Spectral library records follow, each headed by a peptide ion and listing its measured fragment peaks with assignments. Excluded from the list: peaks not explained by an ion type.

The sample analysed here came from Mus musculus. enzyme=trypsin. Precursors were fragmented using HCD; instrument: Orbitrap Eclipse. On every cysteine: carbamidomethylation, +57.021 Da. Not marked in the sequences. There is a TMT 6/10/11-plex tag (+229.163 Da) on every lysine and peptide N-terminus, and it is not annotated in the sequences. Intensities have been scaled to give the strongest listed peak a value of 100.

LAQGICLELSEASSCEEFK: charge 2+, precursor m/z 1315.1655
120.081 3 imm F
133.043 4 imm C(cam)
186.087 1 int. QG
200.103 2 int. AQ
201.123 1 int. LS
215.139 1 int. LE-28
217.082 2 int. SE
230.170 100 whole tag
243.134 2 int. LE
246.127 4 int. IC-28
248.069 1 int. SC
257.124 3 int. AQG
270.109 1 int. SEA-18
274.121 3 int. IC
288.118 1 int. SEA
290.080 2 int. CE
299.171 2 int. QGI
315.259 23 a1
331.143 3 int. GIC
343.254 32 b1
370.208 1 int. AQGI
376.275 25 y1
377.113 2 int. SCE
386.296 7 a2
403.164 7 int. CLE
414.291 25 b2
419.122 2 int. CEE
514.354 7 a3
516.247 2 int. ICLE
523.344 13 y2
542.349 21 b3
571.375 4 a4
599.370 28 b4
634.375 3 y3-18
635.359 6 y3-17
652.386 7 y3
684.459 11 a5
712.454 15 b5
763.417 2 y4-18
781.426 3 y4
844.489 5 a6
872.484 15 b6
941.458 4 y5
957.571 3 a7
985.567 5 b7
1028.489 4 y6
1086.615 3 a8
1114.609 9 b8
1115.520 4 y7
1186.555 3 y8
1227.690 3 b9
1384.620 1 y10-18
1402.628 3 y10
1515.715 2 y11
Estimated confidence: 0.99

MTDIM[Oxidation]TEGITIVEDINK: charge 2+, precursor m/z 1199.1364
187.144 3 int. IT-28
197.128 1 int. IT-18
201.123 2 int. DI-28
215.139 3 int. IT
217.082 1 int. TD
229.118 2 int. DI
230.170 100 whole tag
254.150 3 int. GIT-18
272.160 3 int. GIT
288.119 2 int. TEG
314.207 1 int. TIV
330.166 1 int. TDI
333.216 15 a1
344.145 4 int. VED
361.211 22 b1
376.276 22 y1
401.203 2 int. TEGI
434.263 5 a2
457.229 1 int. IVED
462.258 10 b2
473.292 4 y2-17
490.319 22 y2
549.290 6 a3
559.275 3 b3-18
577.285 95 b3
603.403 24 y3
662.374 20 a4
690.369 19 b4
718.430 10 y4
773.406 11 b5-64
829.460 2 y5-18
837.404 2 b5
847.471 9 y5
874.454 4 b6-64
938.452 1 b6
946.540 8 y6
1003.496 7 b7-64
1059.624 4 y7
1060.517 12 b8-64
1067.495 1 b7
1124.515 2 b8
1125.518 2 b8 iso1
1160.671 4 y8
1173.602 4 b9-64
1174.605 5 b9-64 iso1
1274.648 3 b10-64
1275.651 4 b10-64 iso1
1330.776 2 y10
1331.779 3 y10 iso1
1442.804 1 y11-17
1459.816 2 y11
1460.821 4 y11 iso1
Estimated confidence: 0.99

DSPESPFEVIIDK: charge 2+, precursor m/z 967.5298
120.081 10 imm F
199.108 2 int. PE-28
201.123 3 int. EV-28
217.133 5 int. PF-28
227.102 5 int. PE
229.118 3 int. EV
230.170 100 whole tag
245.128 5 int. PF
277.118 3 int. FE
296.124 2 int. SPE-18
314.134 5 int. SPE
317.202 4 a1
345.197 32 b1
359.249 3 y1-17
374.171 12 int. PFE
376.276 64 y1
404.234 16 a2
432.229 18 b2
461.203 3 int. ESPF
473.239 8 int. PFEV
491.303 15 y2
586.324 3 int. PFEVI
604.387 15 y3
630.330 12 a4
658.325 22 b4
717.362 9 a5
717.471 10 y4
727.344 8 b5-18
745.356 20 b5
816.540 6 y5
945.580 3 y6
961.483 4 a7
989.477 6 b7
1090.526 6 a8
1118.520 26 b8
1189.593 4 a9
1189.702 9 y8
1217.589 13 b9
1276.738 3 y9
1330.671 6 b10
1502.829 3 y11
1558.778 4 b12
1589.856 2 y12
Estimated confidence: 0.99

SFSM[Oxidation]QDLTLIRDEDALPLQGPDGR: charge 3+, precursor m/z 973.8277
120.081 13 imm F
155.081 3 int. GP
157.108 4 y1-18
158.092 12 y1-17
175.119 14 y1
183.149 12 int. LP-28
211.144 7 int. LP
213.087 5 int. PD
215.114 7 y2-17
215.139 4 int. LT
230.170 79 whole tag
232.140 100 y2
244.093 5 int. QD
270.108 9 int. GPD
289.207 19 a1
317.202 24 b1
327.130 5 int. GPDG
330.141 4 y3-17
339.203 10 int. PLQ
427.194 8 y4-17
436.276 18 a2
444.220 5 y4
464.271 13 b2
484.215 12 y5-17
501.242 15 y5
523.308 12 a3
551.303 15 b3
612.272 5 y6-17
629.298 5 y6
634.340 5 b4-64
742.382 4 y7
762.398 5 b5-64
822.411 5 y8-17
839.436 27 y8
877.425 29 b6-64
941.423 3 b6
952.490 4 p-64(3+)
952.515 4 y9
952.830 10 p-64(3+) iso1
953.164 23 p-64(3+) iso2
990.031 6 y18(2+)
1023.557 38 y10
1091.557 6 b8-64
1138.582 5 y11
1139.585 5 y11 iso1
1140.587 7 y11 iso2
1267.625 7 y12
1268.630 9 b9
1382.653 5 y13
1383.656 8 y13 iso1
Estimated confidence: 0.99